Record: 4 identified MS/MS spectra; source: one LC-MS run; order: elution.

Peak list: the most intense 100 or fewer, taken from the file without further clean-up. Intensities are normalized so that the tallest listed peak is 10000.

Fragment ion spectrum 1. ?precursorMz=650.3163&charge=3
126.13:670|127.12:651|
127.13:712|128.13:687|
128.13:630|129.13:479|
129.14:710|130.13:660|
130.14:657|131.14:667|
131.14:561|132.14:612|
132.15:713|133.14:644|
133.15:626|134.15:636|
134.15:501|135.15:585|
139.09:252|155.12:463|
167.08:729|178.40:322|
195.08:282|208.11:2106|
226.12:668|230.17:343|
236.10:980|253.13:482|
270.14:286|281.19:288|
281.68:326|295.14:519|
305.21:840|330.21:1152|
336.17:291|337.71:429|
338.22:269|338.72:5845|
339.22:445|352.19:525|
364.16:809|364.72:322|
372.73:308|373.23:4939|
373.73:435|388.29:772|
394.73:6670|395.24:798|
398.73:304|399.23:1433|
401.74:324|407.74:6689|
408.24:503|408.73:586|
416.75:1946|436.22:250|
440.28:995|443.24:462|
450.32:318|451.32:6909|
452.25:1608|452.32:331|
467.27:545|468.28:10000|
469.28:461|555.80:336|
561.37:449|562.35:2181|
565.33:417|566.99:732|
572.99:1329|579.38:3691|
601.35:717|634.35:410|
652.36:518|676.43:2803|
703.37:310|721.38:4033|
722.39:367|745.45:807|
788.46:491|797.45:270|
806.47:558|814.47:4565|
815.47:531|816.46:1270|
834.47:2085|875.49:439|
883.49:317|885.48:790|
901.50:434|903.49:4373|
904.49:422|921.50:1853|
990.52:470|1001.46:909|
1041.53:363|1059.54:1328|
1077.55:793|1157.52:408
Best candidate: [+304.2071]-YPSS[+79.9663]ISSS[+79.9663]PQK[+304.2071]
Probability: 95%
Ions assigned:
* 126.13 = reporter
* 127.12 = reporter
* 127.13 = reporter
* 128.13 = reporter
* 128.13 = reporter
* 129.13 = reporter
* 129.14 = reporter
* 130.13 = reporter
* 130.14 = reporter
* 131.14 = reporter
* 131.14 = reporter
* 132.14 = reporter
* 132.15 = reporter
* 133.14 = reporter
* 133.15 = reporter
* 134.15 = reporter
* 134.15 = reporter
* 135.15 = reporter
* 226.12 = int PQ
* 281.68 = y2-17^2
* 305.21 = intact tag
* 330.21 = y3-17^2
* 338.72 = y3^2
* 339.22 = y3^2 isotope
* 373.23 = y4-98^2
* 373.73 = y4-98^2 isotope
* 416.75 = y5-98^2
* 440.28 = a1
* 451.32 = y1
* 452.32 = y1 isotope
* 468.28 = b1
* 469.28 = b1 isotope
* 561.37 = y2-18
* 562.35 = y2-17
* 565.33 = b2
* 579.38 = y2
* 634.35 = b3-18
* 652.36 = b3
* 676.43 = y3
* 721.38 = b4-98
* 722.39 = b4-98 isotope
* 745.45 = y4-98
* 834.47 = b5-98
* 921.50 = b6-98
* 1001.46 = b6-18

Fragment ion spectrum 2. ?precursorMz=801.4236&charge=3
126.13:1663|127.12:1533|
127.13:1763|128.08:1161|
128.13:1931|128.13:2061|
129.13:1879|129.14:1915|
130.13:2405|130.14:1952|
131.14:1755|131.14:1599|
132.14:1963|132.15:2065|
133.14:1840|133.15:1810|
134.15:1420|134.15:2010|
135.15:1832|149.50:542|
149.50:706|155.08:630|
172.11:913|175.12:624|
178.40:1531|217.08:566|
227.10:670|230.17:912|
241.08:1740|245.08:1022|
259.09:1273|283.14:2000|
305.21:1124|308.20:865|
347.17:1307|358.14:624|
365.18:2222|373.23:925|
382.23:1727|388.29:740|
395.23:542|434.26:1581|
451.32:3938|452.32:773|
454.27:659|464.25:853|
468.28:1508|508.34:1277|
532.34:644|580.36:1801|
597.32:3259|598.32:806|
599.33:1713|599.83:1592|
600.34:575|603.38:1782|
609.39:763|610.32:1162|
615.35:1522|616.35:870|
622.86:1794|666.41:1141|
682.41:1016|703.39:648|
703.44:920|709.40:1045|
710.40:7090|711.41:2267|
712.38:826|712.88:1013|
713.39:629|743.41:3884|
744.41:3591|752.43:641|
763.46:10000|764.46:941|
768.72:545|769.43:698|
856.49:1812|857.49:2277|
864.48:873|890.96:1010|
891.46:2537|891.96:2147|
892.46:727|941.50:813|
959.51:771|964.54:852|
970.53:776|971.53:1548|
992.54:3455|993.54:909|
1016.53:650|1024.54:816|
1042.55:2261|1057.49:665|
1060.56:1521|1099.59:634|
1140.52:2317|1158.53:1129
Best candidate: [+304.2071]-NLATS[+79.9663]ADTPPSTVPGTGK[+304.2071]
Probability: 95%
Ions assigned:
* 126.13 = reporter
* 127.12 = reporter
* 127.13 = reporter
* 128.13 = reporter
* 128.13 = reporter
* 129.13 = reporter
* 129.14 = reporter
* 130.13 = reporter
* 130.14 = reporter
* 131.14 = reporter
* 131.14 = reporter
* 132.14 = reporter
* 132.15 = reporter
* 133.14 = reporter
* 133.15 = reporter
* 134.15 = reporter
* 134.15 = reporter
* 135.15 = reporter
* 305.21 = intact tag
* 373.23 = y5-18^2
* 382.23 = y5^2
* 451.32 = y1
* 452.32 = y1 isotope
* 508.34 = y2
* 532.34 = b2
* 603.38 = b3
* 609.39 = y3
* 622.86 = y10^2
* 666.41 = y4
* 763.46 = y5
* 764.46 = y5 isotope
* 959.51 = b7-98
* 1057.49 = b7
* 1060.56 = b8-98
* 1140.52 = b8-18
* 1158.53 = b8

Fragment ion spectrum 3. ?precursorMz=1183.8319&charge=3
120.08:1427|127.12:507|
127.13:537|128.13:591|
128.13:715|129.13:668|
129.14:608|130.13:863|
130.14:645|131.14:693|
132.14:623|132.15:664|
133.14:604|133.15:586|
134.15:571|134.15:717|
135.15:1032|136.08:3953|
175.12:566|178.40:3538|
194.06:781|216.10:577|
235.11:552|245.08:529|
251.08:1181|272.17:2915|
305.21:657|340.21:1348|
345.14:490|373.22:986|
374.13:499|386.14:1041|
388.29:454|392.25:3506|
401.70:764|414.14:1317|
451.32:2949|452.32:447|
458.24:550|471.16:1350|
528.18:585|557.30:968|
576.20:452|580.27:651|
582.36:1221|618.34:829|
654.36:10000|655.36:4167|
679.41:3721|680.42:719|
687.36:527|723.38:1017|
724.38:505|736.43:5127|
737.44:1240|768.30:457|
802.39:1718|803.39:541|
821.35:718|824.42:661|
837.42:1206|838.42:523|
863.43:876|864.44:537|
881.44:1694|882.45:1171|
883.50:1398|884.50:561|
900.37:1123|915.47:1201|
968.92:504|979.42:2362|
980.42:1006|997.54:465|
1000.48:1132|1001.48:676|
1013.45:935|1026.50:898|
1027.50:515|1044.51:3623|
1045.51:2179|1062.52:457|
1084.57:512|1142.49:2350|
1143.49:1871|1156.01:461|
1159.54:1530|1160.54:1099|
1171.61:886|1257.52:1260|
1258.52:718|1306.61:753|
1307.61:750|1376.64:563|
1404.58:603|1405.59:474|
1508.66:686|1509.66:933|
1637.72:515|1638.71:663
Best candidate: [+304.2071]-SPES[+79.9663]DLEDFSDETNTENLYGTS[+79.9663]PPSTPR
Probability: 99%
Ions assigned:
* 120.08 = F immonium
* 127.12 = reporter
* 127.13 = reporter
* 128.13 = reporter
* 128.13 = reporter
* 129.13 = reporter
* 129.14 = reporter
* 130.13 = reporter
* 130.14 = reporter
* 131.14 = reporter
* 132.14 = reporter
* 132.15 = reporter
* 133.14 = reporter
* 133.15 = reporter
* 134.15 = reporter
* 134.15 = reporter
* 135.15 = reporter
* 136.08 = Y immonium
* 175.12 = y1
* 216.10 = int TN
* 235.11 = int FS
* 245.08 = int ED
* 272.17 = y2
* 305.21 = intact tag
* 345.14 = int ETN
* 373.22 = y3
* 392.25 = b1
* 557.30 = y5
* 618.34 = b3
* 654.36 = y6
* 655.36 = y6 isotope
* 687.36 = b4-98
* 723.38 = y7-98
* 724.38 = y7-98 isotope
* 802.39 = b5-98
* 803.39 = b5-98 isotope
* 821.35 = y7
* 824.42 = y8-98
* 881.44 = y9-98
* 882.45 = y9-98 isotope
* 900.37 = b5
* 915.47 = b6-98
* 979.42 = y9
* 980.42 = y9 isotope
* 1013.45 = b6
* 1044.51 = b7-98
* 1045.51 = b7-98 isotope
* 1142.49 = b7
* 1143.49 = b7 isotope
* 1159.54 = b8-98
* 1160.54 = b8-98 isotope
* 1257.52 = b8
* 1258.52 = b8 isotope
* 1306.61 = b9-98
* 1307.61 = b9-98 isotope
* 1404.58 = b9
* 1405.59 = b9 isotope
* 1508.66 = b11-98
* 1509.66 = b11-98 isotope
* 1637.72 = b12-98
* 1638.71 = b12-98 isotope

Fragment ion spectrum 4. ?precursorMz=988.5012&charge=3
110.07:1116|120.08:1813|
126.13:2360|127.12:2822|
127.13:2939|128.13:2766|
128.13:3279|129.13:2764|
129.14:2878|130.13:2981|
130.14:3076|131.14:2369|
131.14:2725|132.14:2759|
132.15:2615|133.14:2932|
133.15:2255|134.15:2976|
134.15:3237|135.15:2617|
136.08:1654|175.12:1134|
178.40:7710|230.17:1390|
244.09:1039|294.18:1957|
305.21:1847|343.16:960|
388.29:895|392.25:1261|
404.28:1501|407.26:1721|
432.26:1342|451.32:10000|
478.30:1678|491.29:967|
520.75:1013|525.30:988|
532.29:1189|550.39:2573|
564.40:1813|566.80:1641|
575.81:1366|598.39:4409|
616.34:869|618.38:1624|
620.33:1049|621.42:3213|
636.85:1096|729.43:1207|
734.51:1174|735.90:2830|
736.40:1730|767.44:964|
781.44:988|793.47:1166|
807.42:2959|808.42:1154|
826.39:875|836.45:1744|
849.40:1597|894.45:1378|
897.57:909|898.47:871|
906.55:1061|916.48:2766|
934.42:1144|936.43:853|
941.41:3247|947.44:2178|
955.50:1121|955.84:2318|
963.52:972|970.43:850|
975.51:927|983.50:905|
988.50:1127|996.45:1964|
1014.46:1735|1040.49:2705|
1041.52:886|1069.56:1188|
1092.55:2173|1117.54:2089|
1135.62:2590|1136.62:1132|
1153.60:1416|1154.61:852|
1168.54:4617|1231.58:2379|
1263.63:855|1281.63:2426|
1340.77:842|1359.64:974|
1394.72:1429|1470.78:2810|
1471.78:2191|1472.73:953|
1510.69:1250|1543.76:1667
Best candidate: [+304.2071]-SPS[+79.9663]WTAPPVIALQNGLSEDEALQR
Probability: 85%
Other possibilities: none of these (15%)
Ions assigned:
* 126.13 = reporter
* 127.12 = reporter
* 127.13 = reporter
* 128.13 = reporter
* 128.13 = reporter
* 129.13 = reporter
* 129.14 = reporter
* 130.13 = reporter
* 130.14 = reporter
* 131.14 = reporter
* 131.14 = reporter
* 132.14 = reporter
* 132.15 = reporter
* 133.14 = reporter
* 133.15 = reporter
* 134.15 = reporter
* 134.15 = reporter
* 135.15 = reporter
* 175.12 = y1
* 305.21 = intact tag
* 392.25 = b1
* 616.34 = y5
* 916.48 = b6-98
* 947.44 = y8
* 955.84 = p-98^3
* 975.51 = y18^2
* 988.50 = p^3
* 996.45 = b6-18
* 1014.46 = b6
* 1117.54 = y10
* 1231.58 = y11
* 1359.64 = y12
* 1472.73 = y13
* 1543.76 = y14

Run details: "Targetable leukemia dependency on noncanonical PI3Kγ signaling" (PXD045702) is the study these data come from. Organism of origin: Homo sapiens. Conditions of this sample: extract: phosphopeptide enrichment (Fe-NTA). The protease here was trypsin. How were the spectra acquired? On Orbitrap Fusion Lumos, using HCD.